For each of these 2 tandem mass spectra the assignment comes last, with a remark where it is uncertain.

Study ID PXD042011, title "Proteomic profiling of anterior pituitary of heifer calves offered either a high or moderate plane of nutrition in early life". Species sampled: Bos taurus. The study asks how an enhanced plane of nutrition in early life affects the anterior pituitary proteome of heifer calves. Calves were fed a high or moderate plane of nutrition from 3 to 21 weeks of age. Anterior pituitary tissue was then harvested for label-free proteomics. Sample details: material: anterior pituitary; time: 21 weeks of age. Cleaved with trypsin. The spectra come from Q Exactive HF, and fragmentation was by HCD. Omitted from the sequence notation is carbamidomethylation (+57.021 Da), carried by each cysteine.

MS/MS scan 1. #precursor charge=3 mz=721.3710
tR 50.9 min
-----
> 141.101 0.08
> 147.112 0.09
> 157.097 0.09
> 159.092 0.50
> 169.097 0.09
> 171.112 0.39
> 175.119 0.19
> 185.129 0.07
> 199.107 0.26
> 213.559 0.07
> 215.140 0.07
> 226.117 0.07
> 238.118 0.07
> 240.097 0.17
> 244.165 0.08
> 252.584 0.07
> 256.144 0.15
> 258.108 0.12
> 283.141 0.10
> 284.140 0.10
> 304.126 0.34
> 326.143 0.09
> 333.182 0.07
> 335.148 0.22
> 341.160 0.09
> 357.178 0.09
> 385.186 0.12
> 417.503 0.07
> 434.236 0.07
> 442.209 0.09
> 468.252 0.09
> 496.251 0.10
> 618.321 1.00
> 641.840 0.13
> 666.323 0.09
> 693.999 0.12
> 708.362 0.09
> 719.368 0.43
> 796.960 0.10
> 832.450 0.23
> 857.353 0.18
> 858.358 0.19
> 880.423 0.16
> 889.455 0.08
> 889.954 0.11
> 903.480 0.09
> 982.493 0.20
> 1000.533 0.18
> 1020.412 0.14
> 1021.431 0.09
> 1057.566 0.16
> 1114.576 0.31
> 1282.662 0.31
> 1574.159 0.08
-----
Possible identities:
- TPWGLSTHPAGGPALTPSTGTR - 75%
- none of these - 25%
Interpreted peaks:
141.101 → internal PA-28
159.092 → imm(W)
169.097 → internal PA
171.112 → a(2)
175.119 → y(1)
185.129 → internal AL
199.107 → b(2)
215.140 → internal LT
226.117 → internal PAG
256.144 → internal PW-28
283.141 → internal PAGG
284.140 → internal PW
326.143 → internal STH
333.182 → y(3)
341.160 → internal PWG
385.186 → b(3)
434.236 → y(4)
442.209 → b(4)
618.321 → y(6)
641.840 → y(14)(2+)
719.368 → y(7)
832.450 → y(8)
880.423 → b(8)
889.455 → y(19)(2+)
889.954 → y(19)(2+)+i
903.480 → y(9)
982.493 → y(20)(2+)
1000.533 → y(10)
1057.566 → y(11)
1114.576 → y(12)
1282.662 → y(14)

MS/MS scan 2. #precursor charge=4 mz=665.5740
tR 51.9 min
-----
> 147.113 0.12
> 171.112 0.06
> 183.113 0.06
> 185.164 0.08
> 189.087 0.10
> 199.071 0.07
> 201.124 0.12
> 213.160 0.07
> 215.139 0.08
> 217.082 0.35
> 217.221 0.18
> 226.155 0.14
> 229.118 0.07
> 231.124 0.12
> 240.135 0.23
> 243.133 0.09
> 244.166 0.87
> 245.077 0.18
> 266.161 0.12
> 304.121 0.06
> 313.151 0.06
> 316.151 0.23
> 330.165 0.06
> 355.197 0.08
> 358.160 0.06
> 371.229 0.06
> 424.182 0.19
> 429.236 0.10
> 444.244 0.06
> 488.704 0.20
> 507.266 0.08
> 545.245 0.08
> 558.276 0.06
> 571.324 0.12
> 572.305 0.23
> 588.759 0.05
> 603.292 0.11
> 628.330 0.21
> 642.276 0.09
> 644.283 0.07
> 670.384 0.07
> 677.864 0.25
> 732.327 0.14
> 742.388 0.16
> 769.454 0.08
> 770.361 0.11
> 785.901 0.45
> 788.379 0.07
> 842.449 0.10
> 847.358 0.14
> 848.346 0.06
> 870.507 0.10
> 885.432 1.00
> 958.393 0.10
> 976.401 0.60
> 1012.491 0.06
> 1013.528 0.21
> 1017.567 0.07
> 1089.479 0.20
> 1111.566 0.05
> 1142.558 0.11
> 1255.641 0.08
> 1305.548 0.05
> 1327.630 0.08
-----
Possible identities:
- KHSSYEDELSEVLEKPTDQAEPK - 75%
- none of these - 25%
Interpreted peaks:
147.113 → y(1)
183.113 → internal LS-18
185.164 → internal VL-28
189.087 → internal SE-28
199.071 → internal SE-18
201.124 → internal LS
213.160 → internal VL
215.139 → internal EL-28
217.082 → internal SE
226.155 → y(2)-18
229.118 → internal EV
243.133 → internal EL
244.166 → y(2)
245.077 → internal ED
266.161 → b(2)
316.151 → internal SEV
330.165 → internal ELS
355.197 → y(3)-18
358.160 → b(6)-17(2+)
371.229 → internal LEK
424.182 → b(7)(2+)
429.236 → internal LSEV
444.244 → y(4)
488.704 → b(8)(2+)
507.266 → y(9)(2+)
545.245 → b(9)(2+)
572.305 → y(5)
588.759 → b(10)(2+)
603.292 → b(5)
628.330 → y(11)(2+)
642.276 → internal PTDQAE
644.283 → b(11)-18(2+)
677.864 → y(12)(2+)
732.327 → b(6)
742.388 → y(13)(2+)
770.361 → y(7)-18
785.901 → y(14)(2+)
788.379 → y(7)
842.449 → y(15)(2+)
847.358 → b(7)
885.432 → y(8)
958.393 → b(8)-18
976.401 → b(8)
1013.528 → y(9)
1089.479 → b(9)
1142.558 → y(10)
1305.548 → b(11)